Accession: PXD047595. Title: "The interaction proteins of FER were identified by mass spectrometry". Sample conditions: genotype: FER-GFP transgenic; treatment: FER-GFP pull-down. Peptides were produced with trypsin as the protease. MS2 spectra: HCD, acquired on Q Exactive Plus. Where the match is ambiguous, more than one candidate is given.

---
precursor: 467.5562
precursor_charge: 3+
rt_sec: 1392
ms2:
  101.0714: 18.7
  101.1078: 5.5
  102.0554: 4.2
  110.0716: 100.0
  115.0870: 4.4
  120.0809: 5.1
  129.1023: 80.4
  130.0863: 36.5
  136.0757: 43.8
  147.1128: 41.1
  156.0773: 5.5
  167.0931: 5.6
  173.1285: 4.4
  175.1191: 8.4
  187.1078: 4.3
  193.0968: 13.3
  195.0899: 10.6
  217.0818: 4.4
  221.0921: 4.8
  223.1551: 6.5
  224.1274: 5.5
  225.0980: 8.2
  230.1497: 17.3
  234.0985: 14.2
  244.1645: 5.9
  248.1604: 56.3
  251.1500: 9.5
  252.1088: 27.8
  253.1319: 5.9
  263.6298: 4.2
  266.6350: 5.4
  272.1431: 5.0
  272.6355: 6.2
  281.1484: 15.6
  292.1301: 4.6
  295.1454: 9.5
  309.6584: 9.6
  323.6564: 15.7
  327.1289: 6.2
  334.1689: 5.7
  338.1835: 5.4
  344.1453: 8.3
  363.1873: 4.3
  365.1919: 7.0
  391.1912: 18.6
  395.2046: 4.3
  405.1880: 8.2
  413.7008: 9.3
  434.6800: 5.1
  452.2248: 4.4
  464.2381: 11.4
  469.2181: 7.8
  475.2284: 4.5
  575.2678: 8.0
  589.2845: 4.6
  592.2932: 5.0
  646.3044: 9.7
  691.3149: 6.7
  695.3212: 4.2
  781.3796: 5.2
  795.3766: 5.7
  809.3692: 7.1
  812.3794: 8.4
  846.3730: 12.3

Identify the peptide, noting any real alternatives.
1. GGHLSHGYQTDTK (firm)

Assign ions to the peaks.
m/z 101.07: imm Q
m/z 101.11: imm K
m/z 110.07: imm H
m/z 129.10: y1-H2O
m/z 130.09: y1-NH3
m/z 136.08: imm Y
m/z 147.11: y1
m/z 193.10: internal-GY-CO
m/z 217.08: internal-TD
m/z 221.09: internal-GY
m/z 223.16: internal-HL-CO
m/z 225.10: internal-SH
m/z 230.15: y2-H2O
m/z 234.10: b3-H2O
m/z 248.16: y2
m/z 251.15: internal-HL
m/z 252.11: b3
m/z 292.13: internal-YQ
m/z 295.15: b6++
m/z 323.66: b7++
m/z 338.18: internal-HLS
m/z 363.19: y3
m/z 365.19: b4
m/z 395.20: internal-GHLS
m/z 405.19: b8++
m/z 452.22: b5
m/z 464.24: y4
m/z 469.22: b9++
m/z 575.27: y5-NH3
m/z 589.28: b6
m/z 592.29: y5
m/z 646.30: b7
m/z 781.38: a8
m/z 809.37: b8
m/z 812.38: y7

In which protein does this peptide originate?
Serine hydroxymethyltransferase 1, mitochondrial (SHM1, Q9SZJ5), residues 175 to 187; number of other genes with the same peptide: 4.

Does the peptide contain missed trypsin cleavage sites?
No site was missed.

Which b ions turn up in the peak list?
b3, b4, b5, b6, b7, b8 and b9.